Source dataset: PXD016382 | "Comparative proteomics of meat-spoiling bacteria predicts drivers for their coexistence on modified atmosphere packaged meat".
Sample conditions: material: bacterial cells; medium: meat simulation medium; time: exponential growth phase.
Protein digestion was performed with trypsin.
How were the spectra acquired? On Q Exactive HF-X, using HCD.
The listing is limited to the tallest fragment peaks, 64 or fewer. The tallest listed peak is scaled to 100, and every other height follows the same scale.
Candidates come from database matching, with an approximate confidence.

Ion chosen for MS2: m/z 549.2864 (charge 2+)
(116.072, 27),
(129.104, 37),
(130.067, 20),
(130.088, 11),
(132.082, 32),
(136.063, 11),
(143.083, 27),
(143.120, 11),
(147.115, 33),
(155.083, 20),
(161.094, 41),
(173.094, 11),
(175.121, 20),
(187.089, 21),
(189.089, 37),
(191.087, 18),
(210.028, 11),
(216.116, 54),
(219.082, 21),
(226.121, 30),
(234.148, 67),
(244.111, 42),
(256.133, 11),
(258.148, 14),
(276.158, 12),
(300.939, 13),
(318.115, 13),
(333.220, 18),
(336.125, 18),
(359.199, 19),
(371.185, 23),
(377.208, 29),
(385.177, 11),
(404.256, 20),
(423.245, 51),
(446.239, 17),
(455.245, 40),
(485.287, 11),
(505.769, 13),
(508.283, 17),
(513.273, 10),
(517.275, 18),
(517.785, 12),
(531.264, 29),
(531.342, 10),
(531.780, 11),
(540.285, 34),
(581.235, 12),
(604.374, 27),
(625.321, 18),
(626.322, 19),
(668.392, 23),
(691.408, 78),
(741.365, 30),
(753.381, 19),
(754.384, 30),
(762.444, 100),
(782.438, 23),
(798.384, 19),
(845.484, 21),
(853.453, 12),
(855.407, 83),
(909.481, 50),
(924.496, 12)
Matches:
1. STM(+15.99)ASSLAVSK (confident, 99%)
Theoretical neutral mass: 1096.5434 Da
Error: +13.5 ppm
Neutral mass: 1096.558 Da
Residues whose order the peaks leave open: none
Annotated peaks:
129.10,y1-H2O
130.09,y1-NH3
147.12,y1
161.09,a2
189.09,b2
234.15,y2
258.15,int AVS
318.12,b3-H2O
333.22,y3
336.13,b3
359.20,int ASSL
404.26,y4
423.25,y9-CH4SO 2+
446.24,y9-H2O 2+
455.25,y9 2+
505.77,y10 2+
540.29,prec-H2O 2+
581.24,b6
604.37,y6
691.41,y7
762.44,y8
845.48,y9-CH4SO
909.48,y9